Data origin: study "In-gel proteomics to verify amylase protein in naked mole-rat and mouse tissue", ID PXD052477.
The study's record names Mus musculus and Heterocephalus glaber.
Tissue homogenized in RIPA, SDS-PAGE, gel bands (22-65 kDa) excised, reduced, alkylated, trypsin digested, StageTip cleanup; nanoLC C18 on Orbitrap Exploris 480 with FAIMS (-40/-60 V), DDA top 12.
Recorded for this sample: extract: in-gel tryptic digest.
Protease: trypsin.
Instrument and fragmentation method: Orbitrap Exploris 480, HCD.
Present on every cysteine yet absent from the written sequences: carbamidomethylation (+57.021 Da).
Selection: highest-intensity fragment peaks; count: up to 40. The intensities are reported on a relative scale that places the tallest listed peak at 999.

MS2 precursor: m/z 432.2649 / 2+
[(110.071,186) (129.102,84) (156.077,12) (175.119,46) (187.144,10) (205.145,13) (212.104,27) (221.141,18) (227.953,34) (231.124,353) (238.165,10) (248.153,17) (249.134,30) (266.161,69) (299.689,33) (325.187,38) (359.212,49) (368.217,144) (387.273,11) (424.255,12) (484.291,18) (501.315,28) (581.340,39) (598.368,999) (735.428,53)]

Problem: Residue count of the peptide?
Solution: 7 amino acid residues.

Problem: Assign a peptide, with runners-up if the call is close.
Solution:
  KHPNIVR (high, 95%)

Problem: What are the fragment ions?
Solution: 175.12: y1, 387.27: y3, 501.32: y4, 598.37: y5, 299.69: y5^2, 735.43: y6, 368.22: y6^2, 266.16: b2, 484.29: y4-NH3, 581.34: y5-NH3, 248.15: b2-H2O, 249.13: b2-NH3, 238.17: a2, 212.10: PN internal, 325.19: PNI internal, 424.26: PNIV internal, 110.07: imm H

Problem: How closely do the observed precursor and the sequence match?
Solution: The theoretical value, m/z 432.2641, yields a relative error of +1.8 ppm.

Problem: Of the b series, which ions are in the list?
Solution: b2.